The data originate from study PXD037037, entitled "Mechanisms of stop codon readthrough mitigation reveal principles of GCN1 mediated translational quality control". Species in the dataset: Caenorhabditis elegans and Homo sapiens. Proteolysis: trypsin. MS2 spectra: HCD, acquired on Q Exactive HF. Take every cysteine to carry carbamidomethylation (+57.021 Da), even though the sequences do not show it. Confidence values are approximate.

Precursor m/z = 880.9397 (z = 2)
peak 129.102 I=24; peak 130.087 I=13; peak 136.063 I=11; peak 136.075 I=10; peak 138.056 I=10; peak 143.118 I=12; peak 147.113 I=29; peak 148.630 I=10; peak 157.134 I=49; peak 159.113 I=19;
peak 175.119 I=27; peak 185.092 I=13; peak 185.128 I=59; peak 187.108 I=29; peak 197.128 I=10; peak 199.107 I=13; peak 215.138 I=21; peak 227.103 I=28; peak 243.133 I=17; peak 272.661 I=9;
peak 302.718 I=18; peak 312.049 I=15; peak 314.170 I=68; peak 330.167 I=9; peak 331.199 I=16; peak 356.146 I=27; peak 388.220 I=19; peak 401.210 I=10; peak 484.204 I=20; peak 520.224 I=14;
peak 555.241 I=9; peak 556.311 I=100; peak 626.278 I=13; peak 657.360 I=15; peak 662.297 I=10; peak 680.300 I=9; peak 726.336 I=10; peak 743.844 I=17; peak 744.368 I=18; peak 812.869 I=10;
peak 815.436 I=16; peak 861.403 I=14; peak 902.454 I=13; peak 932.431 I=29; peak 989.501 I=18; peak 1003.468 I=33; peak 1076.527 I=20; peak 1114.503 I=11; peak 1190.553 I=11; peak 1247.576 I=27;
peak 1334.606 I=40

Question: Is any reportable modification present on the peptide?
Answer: No, none.

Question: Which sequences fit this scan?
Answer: ALELSGNSSSASTPAGPSK
Estimated confidence: 99%

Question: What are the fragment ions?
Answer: 129.10 (y(1)-H2O), 130.09 (y(1)-NH3), 147.11 (y(1)), 157.13 (a(2)), 185.09 (int. PS), 185.13 (b(2)), 199.11 (int. TP), 215.14 (int. LE-CO), 243.13 (int. LE), 314.17 (b(3)), 330.17 (int. ELS), 331.20 (y(3)), 388.22 (y(4)), 556.31 (y(6)), 657.36 (y(7)), 815.44 (y(9)), 902.45 (y(10)), 989.50 (y(11)), 1076.53 (y(12)), 1190.55 (y(13)), 1247.58 (y(14)), 1334.61 (y(15))